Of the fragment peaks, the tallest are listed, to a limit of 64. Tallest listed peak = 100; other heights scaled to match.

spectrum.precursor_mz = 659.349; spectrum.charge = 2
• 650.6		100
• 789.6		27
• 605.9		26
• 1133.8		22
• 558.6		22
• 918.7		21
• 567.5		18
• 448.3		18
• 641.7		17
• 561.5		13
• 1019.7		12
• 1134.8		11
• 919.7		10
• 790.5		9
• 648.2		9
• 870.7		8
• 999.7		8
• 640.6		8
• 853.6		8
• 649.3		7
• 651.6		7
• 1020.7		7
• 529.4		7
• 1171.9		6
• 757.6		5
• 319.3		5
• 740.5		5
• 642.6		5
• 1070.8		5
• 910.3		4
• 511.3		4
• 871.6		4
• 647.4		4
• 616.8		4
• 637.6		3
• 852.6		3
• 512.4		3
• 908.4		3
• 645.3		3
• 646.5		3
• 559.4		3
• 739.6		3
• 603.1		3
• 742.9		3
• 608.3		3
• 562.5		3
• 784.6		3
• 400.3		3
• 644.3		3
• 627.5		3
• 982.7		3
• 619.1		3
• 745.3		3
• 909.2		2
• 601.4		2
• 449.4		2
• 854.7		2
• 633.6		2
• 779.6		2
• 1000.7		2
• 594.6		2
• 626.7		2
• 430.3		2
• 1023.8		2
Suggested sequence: LANTEEVLEATK, firm
Elemental formula: C56H96N14O22
Calculated monoisotopic mass: 1316.6824 Da
Intensity explained: 71%
Backbone bonds with an ion: 9 of 11
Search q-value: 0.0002
Protein: Uncharacterized protein (SELMODRAFT_425597, D8STM0)
Protein positions: 840-851
Interpreted peaks: 319.3 [y3+], 400.3 [b4+], 448.3 [y4+], 449.4 [y4+ 13C], 511.3 [b5-H2O+], 529.4 [b5+], 558.6 [y10-H2O++], 561.5 [y5+], 562.5 [y5+ 13C], 567.5 [y10++], 650.6 [parent-H2O++], 739.6 [b7-H2O+], 740.5 [b7-NH3+], 757.6 [b7+], 789.6 [y7+], 790.5 [y7+ 13C], 852.6 [b8-H2O+], 853.6 [b8-NH3+], 854.7 [b8-NH3+ 13C], 870.7 [b8+], 871.6 [b8+ 13C], 918.7 [y8+], 919.7 [y8+ 13C], 982.7 [b9-NH3+], 999.7 [b9+], 1000.7 [b9+ 13C], 1019.7 [y9+], 1020.7 [y9+ 13C], 1070.8 [b10+], 1133.8 [y10+], 1134.8 [y10+ 13C], 1171.9 [b11+]

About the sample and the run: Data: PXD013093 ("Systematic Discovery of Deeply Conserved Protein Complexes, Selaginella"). The sample material stems from Selaginella moellendorffii. Sample details: run type: fraction series; material: green tissue; extract: native protein extract, size exclusion chromatography; fraction: SEC fraction 04. The digest was prepared with trypsin. Acquisition instrument: Orbitrap Fusion Lumos. Fragments were measured at unit resolution, so match them within 0.5 m/z.